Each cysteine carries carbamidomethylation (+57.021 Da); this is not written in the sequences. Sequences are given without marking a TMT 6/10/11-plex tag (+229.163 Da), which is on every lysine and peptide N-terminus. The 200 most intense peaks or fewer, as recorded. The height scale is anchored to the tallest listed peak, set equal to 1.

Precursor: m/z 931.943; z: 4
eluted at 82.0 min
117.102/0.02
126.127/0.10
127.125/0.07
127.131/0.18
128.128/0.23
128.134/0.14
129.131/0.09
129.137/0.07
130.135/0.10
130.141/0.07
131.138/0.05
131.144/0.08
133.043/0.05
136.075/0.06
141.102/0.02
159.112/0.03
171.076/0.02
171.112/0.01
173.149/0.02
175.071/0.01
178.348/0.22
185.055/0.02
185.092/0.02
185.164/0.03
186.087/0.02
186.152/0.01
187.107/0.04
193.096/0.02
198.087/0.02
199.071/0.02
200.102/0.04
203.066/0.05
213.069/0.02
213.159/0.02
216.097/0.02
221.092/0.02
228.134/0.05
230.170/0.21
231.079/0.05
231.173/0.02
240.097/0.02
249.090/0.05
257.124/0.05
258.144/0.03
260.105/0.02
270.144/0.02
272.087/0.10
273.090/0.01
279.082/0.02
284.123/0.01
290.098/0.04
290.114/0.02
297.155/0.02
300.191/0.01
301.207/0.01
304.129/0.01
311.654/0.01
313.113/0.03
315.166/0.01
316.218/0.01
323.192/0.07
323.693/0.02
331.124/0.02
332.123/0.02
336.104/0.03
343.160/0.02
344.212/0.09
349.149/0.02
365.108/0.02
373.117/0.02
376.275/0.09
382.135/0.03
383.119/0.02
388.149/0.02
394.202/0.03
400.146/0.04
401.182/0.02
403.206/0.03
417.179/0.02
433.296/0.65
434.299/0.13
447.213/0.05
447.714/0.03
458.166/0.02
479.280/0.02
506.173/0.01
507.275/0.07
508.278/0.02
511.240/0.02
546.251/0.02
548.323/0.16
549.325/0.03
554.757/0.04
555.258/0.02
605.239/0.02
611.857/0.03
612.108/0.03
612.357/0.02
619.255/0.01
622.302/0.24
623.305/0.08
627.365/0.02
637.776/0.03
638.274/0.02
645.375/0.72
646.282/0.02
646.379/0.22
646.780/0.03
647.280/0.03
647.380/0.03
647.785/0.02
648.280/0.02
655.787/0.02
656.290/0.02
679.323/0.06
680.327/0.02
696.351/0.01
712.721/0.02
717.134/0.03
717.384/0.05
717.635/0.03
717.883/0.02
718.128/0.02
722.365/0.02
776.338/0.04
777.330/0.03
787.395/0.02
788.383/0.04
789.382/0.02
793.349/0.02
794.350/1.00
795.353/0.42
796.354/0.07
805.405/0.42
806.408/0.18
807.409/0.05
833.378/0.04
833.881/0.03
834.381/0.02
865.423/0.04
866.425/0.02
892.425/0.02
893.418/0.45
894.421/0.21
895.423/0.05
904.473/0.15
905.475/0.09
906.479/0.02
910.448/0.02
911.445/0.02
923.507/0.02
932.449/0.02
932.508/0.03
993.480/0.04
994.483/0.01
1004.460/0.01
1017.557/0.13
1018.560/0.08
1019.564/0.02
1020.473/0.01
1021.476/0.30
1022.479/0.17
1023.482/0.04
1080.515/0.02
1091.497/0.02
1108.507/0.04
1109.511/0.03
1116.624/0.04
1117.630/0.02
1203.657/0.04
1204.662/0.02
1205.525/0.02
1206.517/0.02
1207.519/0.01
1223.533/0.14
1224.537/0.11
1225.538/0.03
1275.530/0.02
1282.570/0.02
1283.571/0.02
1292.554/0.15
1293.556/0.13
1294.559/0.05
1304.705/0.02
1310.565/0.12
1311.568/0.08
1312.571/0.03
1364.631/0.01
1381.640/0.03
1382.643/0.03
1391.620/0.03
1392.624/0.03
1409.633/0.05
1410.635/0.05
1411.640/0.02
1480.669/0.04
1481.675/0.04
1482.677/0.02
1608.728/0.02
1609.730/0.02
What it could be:
  NYDGDVQSDSVAQGYGSLGMM[Oxidation]TSVLVCPDGK (50%)
  NYDGDVQSDSVAQGYGSLGM[Oxidation]MTSVLVCPDGK (45%)
These differ only in where the modification sits.
Taxon: Homo sapiens
Measured neutral mass: 3723.743 Da
Peak assignments (best match): {"376.275": "y1", "433.296": "y2", "548.323": "y3", "645.375": "y4", "323.192": "y4²⁺", "805.405": "y5", "403.206": "y5²⁺", "904.473": "y6", "1017.557": "y7", "1116.624": "y8", "1203.657": "y9", "1304.705": "y10", "344.212": "b1", "507.275": "b2", "622.302": "b3", "679.323": "b4", "794.350": "b5", "893.418": "b6", "1021.476": "b7", "1108.507": "b8", "1223.533": "b9", "1310.565": "b10", "1409.633": "b11", "1480.669": "b12", "1608.728": "b13", "627.365": "y4-H2O", "787.395": "y5-H2O", "788.383": "y5-NH3", "394.202": "y5-H2O²⁺", "776.338": "b5-H2O", "777.330": "b5-NH3", "1205.525": "b9-H2O", "1206.517": "b9-NH3", "1292.554": "b10-H2O", "1391.620": "b11-H2O", "316.218": "a1", "479.280": "a2", "865.423": "a6", "993.480": "a7", "1080.515": "a8", "1282.570": "a10", "1381.640": "a11", "159.112": "internal SV-CO", "171.112": "internal VA", "175.071": "internal SD-CO", "185.055": "internal SD-H2O", "185.164": "internal VL-CO", "186.087": "internal QG", "187.107": "internal SV", "193.096": "internal GY-CO", "198.087": "internal QS-H2O", "200.102": "internal AQ", "203.066": "internal SD", "213.159": "internal VL", "216.097": "internal QS", "221.092": "internal GY", "228.134": "internal VQ", "231.079": "internal M[Oxidation]T-H2O", "249.090": "internal M[Oxidation]T", "257.124": "internal AQG", "258.144": "internal SVA", "260.105": "internal VC", "272.087": "internal SDS-H2O", "279.082": "internal MM[Oxidation]", "290.098": "internal SDS", "297.155": "internal VQS-H2O", "300.191": "internal SVL", "313.113": "internal QSD-H2O", "315.166": "internal VQS", "331.124": "internal QSD", "336.104": "internal GMM[Oxidation]", "343.160": "internal DVQ", "349.149": "internal QGY", "373.117": "internal CPD", "133.043": "imm. C(cam)", "136.075": "imm. Y", "230.170": "tag ion", "126.127": "reporter ion", "127.125": "reporter ion", "127.131": "reporter ion", "128.128": "reporter ion", "128.134": "reporter ion", "129.131": "reporter ion", "129.137": "reporter ion", "130.135": "reporter ion", "130.141": "reporter ion", "131.138": "reporter ion", "131.144": "reporter ion", "231.173": "tag ion isotope", "273.090": "internal SDS-H2O isotope", "323.693": "y4²⁺ isotope", "434.299": "y2 isotope", "508.278": "b2 isotope", "549.325": "y3 isotope", "623.305": "b3 isotope", "646.379": "y4 isotope", "647.380": "y4 2nd isotope", "680.327": "b4 isotope", "789.382": "y5-NH3 isotope", "795.353": "b5 isotope", "796.354": "b5 2nd isotope", "806.408": "y5 isotope", "807.409": "y5 2nd isotope", "866.425": "a6 isotope", "894.421": "b6 isotope", "895.423": "b6 2nd isotope", "905.475": "y6 isotope", "906.479": "y6 2nd isotope", "994.483": "a7 isotope", "1018.560": "y7 isotope", "1019.564": "y7 2nd isotope", "1022.479": "b7 isotope", "1023.482": "b7 2nd isotope", "1109.511": "b8 isotope", "1117.630": "y8 isotope", "1204.662": "y9 isotope", "1207.519": "b9-NH3 isotope", "1224.537": "b9 isotope", "1225.538": "b9 2nd isotope", "1283.571": "a10 isotope", "1293.556": "b10-H2O isotope", "1294.559": "b10-H2O 2nd isotope", "1311.568": "b10 isotope", "1312.571": "b10 2nd isotope", "1382.643": "a11 isotope", "1392.624": "b11-H2O isotope", "1410.635": "b11 isotope", "1411.640": "b11 2nd isotope", "1481.675": "b12 isotope", "1482.677": "b12 2nd isotope", "1609.730": "b13 isotope"}

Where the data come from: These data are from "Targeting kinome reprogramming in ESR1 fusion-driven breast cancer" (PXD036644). Species in the dataset: Homo sapiens and Mus musculus. Sample details: material: patient-derived xenograft tumor; clinical group: ER-positive breast cancer; fraction: 04. Proteolysis was carried out with trypsin. MS instrument: LTQ Orbitrap | fragmentation: HCD.